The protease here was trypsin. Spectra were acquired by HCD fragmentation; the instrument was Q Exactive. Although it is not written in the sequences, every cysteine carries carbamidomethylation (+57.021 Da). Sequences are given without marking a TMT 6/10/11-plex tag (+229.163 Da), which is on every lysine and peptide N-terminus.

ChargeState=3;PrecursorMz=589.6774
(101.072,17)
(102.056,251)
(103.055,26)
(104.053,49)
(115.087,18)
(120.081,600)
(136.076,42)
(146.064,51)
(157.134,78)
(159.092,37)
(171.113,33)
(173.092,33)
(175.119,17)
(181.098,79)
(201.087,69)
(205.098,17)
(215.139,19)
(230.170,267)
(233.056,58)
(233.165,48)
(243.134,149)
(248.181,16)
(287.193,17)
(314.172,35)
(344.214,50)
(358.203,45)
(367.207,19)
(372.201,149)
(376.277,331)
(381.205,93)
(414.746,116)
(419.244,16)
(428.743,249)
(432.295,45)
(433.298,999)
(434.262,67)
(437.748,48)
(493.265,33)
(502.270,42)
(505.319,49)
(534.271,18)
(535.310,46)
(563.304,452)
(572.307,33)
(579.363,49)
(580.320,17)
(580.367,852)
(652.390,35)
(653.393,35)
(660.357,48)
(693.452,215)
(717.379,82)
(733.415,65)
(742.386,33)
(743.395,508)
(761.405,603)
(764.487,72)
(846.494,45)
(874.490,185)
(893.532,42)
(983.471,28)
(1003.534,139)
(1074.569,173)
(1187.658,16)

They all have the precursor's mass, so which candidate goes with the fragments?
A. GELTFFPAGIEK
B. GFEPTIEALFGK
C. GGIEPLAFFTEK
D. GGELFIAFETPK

B, GFEPTIEALFGK.

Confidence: 99%
Ion assignments:
m/z 433.298: y2
m/z 580.367: y3
m/z 761.405: b5
m/z 120.081: immonium F
m/z 743.395: b5-H2O
m/z 563.304: b3
m/z 376.277: y1
m/z 230.170: cleaved tag
m/z 102.056: immonium E
m/z 693.452: y4
m/z 874.490: b6
m/z 1074.569: b8
m/z 243.134: IE internal
m/z 1003.534: b7
m/z 764.487: y5
m/z 201.087: EA internal
m/z 434.262: b2
m/z 733.415: a5
m/z 660.357: b4
m/z 535.310: a3
m/z 846.494: a6
m/z 893.532: y6
m/z 314.172: IEA internal
m/z 173.092: EA-CO internal
m/z 215.139: TI internal
m/z 287.193: b1
m/z 205.098: FG internal
m/z 1187.658: b9